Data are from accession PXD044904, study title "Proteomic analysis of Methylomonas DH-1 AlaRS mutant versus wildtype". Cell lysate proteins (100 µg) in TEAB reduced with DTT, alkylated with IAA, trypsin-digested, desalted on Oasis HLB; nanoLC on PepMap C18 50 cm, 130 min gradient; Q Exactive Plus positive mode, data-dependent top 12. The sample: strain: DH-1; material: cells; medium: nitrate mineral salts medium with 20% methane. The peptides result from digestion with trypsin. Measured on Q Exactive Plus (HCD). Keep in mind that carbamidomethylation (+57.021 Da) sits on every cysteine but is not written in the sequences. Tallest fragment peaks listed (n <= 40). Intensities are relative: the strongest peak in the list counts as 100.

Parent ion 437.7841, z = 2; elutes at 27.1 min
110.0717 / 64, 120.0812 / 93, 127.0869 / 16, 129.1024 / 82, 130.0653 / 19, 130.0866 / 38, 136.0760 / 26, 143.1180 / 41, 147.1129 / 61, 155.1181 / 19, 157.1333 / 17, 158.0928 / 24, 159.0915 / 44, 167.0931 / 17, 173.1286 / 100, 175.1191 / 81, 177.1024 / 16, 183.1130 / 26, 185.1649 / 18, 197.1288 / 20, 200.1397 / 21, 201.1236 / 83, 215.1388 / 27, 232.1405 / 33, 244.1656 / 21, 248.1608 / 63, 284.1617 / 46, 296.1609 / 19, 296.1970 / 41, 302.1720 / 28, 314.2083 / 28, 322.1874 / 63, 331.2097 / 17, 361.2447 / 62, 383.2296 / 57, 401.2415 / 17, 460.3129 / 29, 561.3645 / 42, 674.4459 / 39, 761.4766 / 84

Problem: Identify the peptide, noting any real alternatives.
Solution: ISLTVLTK (prob. 0.99)

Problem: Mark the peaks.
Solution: y1-H2O (129.1024) | y1-NH3 (130.0866) | y1 (147.1129) | a2 (173.1286) | b2-H2O (183.1130) | internal-LT-H2O (197.1288) | b2 (201.1236) | internal-LT (215.1388) | y2 (248.1608) | internal-SLT-H2O (284.1617) | b3-H2O (296.1970) | internal-SLT (302.1720) | b3 (314.2083) | y3 (361.2447) | internal-SLTV (401.2415) | y4 (460.3129) | y5 (561.3645) | y6 (674.4459) | y7 (761.4766)

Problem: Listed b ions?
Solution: b2 and b3.